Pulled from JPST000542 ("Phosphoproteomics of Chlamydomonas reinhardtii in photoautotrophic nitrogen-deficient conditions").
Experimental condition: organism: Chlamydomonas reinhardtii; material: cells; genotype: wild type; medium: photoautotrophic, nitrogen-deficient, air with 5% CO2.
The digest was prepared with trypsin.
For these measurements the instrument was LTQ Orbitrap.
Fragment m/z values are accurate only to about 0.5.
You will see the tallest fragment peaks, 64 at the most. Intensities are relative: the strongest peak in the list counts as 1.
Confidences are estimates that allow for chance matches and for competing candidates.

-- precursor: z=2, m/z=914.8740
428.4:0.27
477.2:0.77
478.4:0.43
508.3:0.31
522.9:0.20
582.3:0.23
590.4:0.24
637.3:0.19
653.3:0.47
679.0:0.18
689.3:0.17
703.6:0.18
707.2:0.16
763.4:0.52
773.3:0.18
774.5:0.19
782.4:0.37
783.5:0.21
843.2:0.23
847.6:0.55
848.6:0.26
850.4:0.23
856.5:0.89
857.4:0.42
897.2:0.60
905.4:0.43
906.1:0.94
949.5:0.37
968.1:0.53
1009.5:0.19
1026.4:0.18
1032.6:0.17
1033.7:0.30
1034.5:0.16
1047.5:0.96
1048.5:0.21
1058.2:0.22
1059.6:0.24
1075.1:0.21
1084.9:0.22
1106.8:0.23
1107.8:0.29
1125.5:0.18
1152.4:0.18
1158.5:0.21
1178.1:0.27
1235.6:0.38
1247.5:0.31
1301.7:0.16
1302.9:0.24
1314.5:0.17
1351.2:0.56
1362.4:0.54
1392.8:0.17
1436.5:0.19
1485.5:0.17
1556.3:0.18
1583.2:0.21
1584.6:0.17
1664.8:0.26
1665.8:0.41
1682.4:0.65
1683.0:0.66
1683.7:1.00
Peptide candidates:
* (-17.03)-QGLANDAEWS(+79.97)GEDFVK (0.99)
Modified residues: cyclisation to pyroglutamate on the N-terminus and phosphorylation on S10 | Formula: C77H110N19O31P | Calculated mass: 1827.7353 Da | Precursor mass error: -1.0 ppm | Cleavages seen: 8 of 15 | Neutral mass: 1827.733 Da
Assigned peaks: 1047.5 = y8 | 906.1 = parent-18(2+) | 1362.4 = y11 | 763.4 = y7-98 | 653.3 = b7 | 782.4 = b8 | 949.5 = y8-98 | 1247.5 = y10 | 508.3 = y4 | 582.3 = b6 | 1158.5 = y9-18 | 1048.5 = y8 iso1 | 783.5 = b8 iso1 | 637.3 = y5 | 774.5 = y13(2+) | 1436.5 = b13 | 1584.6 = b15-98 | 1485.5 = b14-98